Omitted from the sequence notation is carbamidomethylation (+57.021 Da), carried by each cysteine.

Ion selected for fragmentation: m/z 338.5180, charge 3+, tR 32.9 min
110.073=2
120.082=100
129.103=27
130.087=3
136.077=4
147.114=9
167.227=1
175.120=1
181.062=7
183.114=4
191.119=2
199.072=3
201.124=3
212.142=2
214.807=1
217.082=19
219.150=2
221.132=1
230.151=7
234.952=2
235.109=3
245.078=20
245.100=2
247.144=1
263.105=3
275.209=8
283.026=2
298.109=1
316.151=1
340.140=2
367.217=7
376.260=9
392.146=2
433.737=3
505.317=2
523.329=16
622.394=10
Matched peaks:
imm. F 120.082
y1-18 129.103
y1-17 130.087
y1 147.114
internal-TK-18 212.142
internal-DE-28 217.082
internal-VF-28 219.150
internal-TK 230.151
a2 235.109
internal-DE 245.078
internal-VF 247.144
b2 263.105
y2 275.209
y6-18(2+) 367.217
y3 376.260
b3 392.146
y7(2+) 433.737
y4-18 505.317
y4 523.329
y5 622.394
Proposed peptide: FDEVFTKK (near certain)
Mods: none
Molecular formula: C48H72N10O14
Species: Homo sapiens
Stretches of unproven order: none

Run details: In terms of species, the sample is from Homo sapiens. Acquired with HCD fragmentation.